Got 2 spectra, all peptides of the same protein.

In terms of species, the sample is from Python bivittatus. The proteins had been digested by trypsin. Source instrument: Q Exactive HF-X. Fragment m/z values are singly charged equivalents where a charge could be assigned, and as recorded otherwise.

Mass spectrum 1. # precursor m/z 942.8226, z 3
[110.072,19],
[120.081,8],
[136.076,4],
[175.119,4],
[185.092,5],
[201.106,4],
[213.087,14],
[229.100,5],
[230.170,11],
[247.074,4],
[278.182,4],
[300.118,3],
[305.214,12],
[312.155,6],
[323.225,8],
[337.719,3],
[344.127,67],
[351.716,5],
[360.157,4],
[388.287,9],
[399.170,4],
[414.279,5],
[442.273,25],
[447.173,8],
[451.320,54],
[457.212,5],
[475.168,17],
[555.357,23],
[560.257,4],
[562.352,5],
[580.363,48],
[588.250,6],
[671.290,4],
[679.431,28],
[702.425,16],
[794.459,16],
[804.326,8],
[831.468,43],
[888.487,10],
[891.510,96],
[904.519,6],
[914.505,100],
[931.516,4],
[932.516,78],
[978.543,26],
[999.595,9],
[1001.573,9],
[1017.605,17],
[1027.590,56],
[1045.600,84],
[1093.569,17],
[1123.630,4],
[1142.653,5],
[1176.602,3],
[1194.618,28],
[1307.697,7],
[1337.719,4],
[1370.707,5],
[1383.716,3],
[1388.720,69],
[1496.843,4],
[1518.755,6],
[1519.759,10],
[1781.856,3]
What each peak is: 110.07 = imm. H, 120.08 = imm. F, 185.09 = int. SP, 201.11 = int. PM-CO, 213.09 = int. PD, 229.10 = int. PM, 247.07 = int. MD, 278.18 = b(2)++, 300.12 = int. DSP, 305.21 = cleaved tag, 312.16 = int. PDV, 344.13 = int. PMD, 351.72 = b(3)++, 360.16 = int. DML, 414.28 = a(1), 442.27 = b(1), 451.32 = y(1), 457.21 = int. LPMD, 475.17 = int. PMDM, 555.36 = b(2), 562.35 = y(2)-H2O, 580.36 = y(2), 588.25 = int. PMDML, 679.43 = y(3), 702.43 = b(3), 794.46 = y(4), 831.47 = b(4), 891.51 = y(5), 904.52 = a(5), 914.51 = b(5)-H2O, 932.52 = b(5), 978.54 = y(6), 1017.61 = a(6), 1027.59 = b(6)-H2O, 1045.60 = b(6), 1093.57 = y(7), 1142.65 = b(7), 1176.60 = y(8)-H2O, 1194.62 = y(8), 1307.70 = y(9), 1370.71 = b(9)-H2O, 1388.72 = b(9), 1519.76 = b(10), 1781.86 = y(13)
Candidate sequences:
1. (tmtpro)-HLFETLPMDMLTDSPDVEK(tmtpro), 0.99

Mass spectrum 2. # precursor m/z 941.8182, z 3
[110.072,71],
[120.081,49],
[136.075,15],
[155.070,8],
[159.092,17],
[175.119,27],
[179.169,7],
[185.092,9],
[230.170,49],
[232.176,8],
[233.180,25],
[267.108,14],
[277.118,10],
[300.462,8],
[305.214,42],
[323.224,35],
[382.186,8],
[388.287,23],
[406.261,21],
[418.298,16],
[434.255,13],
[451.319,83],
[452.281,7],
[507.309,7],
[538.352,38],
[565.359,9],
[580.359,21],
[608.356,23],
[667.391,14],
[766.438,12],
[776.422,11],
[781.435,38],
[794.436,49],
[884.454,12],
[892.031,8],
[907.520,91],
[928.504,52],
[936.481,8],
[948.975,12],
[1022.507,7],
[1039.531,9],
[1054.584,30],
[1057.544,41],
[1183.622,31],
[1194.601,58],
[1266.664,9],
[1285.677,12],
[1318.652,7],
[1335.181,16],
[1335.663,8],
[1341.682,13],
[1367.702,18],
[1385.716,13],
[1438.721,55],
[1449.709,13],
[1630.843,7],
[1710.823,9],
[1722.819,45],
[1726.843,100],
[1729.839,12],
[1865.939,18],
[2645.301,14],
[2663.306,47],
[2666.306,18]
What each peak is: 110.07 = imm. H, 120.08 = imm. F, 159.09 = imm. W, 267.11 = int. HE, 277.12 = int. FE, 305.21 = cleaved tag, 382.19 = int. PFH, 406.26 = b(1), 451.32 = y(1), 507.31 = b(2), 538.35 = y(2), 580.36 = a(3), 608.36 = b(3), 667.39 = y(3), 766.44 = a(4), 776.42 = b(4)-H2O, 781.44 = y(4), 794.44 = b(4), 907.52 = b(5), 928.50 = y(5), 1039.53 = y(6)-H2O, 1054.58 = b(6), 1057.54 = y(6), 1183.62 = b(7), 1194.60 = y(7), 1266.66 = b(8)-H2O, 1341.68 = y(8), 1367.70 = b(9)-H2O, 1385.72 = b(9), 1438.72 = y(9)
Candidate sequences:
1. (tmtpro)-TTTWLFETTPFHEFNESK(tmtpro), 0.99

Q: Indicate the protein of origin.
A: Xin actin-binding repeat-containing protein 2 (XIRP2, A0A9F2R0K0).